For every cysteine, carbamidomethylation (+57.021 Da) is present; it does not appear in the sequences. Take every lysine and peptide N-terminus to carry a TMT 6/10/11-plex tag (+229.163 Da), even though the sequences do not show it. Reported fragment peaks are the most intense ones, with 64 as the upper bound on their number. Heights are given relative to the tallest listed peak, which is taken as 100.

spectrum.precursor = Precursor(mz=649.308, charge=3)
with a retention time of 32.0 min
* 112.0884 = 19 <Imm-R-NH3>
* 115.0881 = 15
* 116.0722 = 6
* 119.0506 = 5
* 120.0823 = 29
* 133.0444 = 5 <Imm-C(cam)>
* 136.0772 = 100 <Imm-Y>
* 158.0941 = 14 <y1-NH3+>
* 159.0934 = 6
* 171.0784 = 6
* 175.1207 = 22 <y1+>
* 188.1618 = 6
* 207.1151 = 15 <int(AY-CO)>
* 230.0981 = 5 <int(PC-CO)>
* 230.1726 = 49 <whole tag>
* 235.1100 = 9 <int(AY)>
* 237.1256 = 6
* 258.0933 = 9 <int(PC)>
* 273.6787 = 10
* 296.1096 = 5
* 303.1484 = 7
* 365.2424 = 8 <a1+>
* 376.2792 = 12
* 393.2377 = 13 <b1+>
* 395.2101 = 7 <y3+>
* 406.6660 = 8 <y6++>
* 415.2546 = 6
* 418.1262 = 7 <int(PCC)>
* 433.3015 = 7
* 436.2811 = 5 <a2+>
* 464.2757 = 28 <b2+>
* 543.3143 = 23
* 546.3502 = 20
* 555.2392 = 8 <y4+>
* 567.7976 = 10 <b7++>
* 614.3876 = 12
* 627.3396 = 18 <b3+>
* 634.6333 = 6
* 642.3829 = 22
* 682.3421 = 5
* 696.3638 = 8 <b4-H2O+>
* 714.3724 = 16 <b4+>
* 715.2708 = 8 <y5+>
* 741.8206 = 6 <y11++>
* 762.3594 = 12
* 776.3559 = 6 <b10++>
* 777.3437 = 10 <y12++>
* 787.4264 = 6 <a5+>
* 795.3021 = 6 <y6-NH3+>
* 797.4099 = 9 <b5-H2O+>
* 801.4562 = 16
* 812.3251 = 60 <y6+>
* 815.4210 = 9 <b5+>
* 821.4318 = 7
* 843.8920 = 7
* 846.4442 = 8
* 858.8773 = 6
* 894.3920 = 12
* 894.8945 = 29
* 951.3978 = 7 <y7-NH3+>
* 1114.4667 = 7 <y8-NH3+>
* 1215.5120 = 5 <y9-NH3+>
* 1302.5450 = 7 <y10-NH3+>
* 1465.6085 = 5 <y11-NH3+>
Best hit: YAYSTYRPCCYGR [0.99]
Explained intensity: 63%
Bond coverage: 10 of 12
Protein: Keratin associated protein 22-2 (Krtap22-2, J3QNX6)
Protein positions: 50-62
Measured neutral mass: 1944.902 Da
Stretches of unproven order: Y6-R7, Y11-G12

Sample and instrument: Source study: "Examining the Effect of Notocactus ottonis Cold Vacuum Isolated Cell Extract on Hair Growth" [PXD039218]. Conditions of this sample: organism: Mus musculus; material: skin; treatment: vehicle (propylene glycol, ethanol, water); time: 1 week; fraction: 4. The digestion used trypsin. Precursors were fragmented using HCD; instrument: Q Exactive.